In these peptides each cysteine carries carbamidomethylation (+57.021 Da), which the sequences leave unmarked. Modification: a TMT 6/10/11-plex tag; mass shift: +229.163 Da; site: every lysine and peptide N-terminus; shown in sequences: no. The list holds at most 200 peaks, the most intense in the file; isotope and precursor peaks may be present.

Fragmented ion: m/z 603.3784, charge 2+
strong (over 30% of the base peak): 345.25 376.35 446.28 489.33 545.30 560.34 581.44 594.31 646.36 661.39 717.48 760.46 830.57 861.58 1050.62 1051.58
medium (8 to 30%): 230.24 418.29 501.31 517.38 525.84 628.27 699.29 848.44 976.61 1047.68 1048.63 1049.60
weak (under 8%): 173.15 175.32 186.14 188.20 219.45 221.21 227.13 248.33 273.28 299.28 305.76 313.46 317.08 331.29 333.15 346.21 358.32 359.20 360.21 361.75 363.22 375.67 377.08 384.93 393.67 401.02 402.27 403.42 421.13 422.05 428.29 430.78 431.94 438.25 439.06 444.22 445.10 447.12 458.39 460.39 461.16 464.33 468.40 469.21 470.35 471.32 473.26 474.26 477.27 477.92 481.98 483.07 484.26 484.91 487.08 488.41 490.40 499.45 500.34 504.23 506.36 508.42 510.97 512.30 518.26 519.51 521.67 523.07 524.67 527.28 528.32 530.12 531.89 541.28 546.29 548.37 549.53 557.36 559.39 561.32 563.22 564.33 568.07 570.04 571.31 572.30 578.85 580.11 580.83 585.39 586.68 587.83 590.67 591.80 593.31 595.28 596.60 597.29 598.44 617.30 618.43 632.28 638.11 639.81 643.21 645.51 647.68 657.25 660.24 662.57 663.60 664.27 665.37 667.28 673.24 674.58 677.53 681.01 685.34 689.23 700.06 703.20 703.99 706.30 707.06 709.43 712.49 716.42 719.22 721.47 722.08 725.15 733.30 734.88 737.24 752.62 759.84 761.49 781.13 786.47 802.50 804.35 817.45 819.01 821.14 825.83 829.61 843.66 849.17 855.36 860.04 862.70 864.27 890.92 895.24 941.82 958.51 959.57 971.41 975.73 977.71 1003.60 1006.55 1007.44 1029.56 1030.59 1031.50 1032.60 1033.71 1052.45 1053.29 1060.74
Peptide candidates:
1) DTVTAIK [70%]
2) DTVTALK [25%]
Precursor neutral mass: 1204.742 Da
Peaks accounted for, assuming the first:
b1 345.25
y1 376.35
a2 418.29
b2-H2O 428.29
b2 446.28
b2 iso1 447.12
y2 489.33
y2 iso1 490.40
a3 517.38
b3-H2O 527.28
b3-H2O iso1 528.32
b3 545.30
b3 iso1 546.29
y3 560.34
y3 iso1 561.32
parent-H2O²⁺ 594.31
b4-H2O 628.27
b4 646.36
y4 661.39
y4 iso1 662.57
b5-H2O 699.29
b5 717.48
y5 760.46
y5 iso1 761.49
b6 830.57
y6-H2O 843.66
y6 861.58
y6 iso1 862.70

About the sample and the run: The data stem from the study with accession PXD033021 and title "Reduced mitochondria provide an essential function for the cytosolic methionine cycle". Organism of origin: Paratrimastix pyriformis. Sample conditions: material: cells; tmt channels: differential centrifugation subcellular fractions (LOPIT). For digestion, trypsin was used. Acquisition details: instrument Orbitrap Fusion, fragmentation CID. Low-resolution MS/MS; allow 0.5 m/z on fragment masses.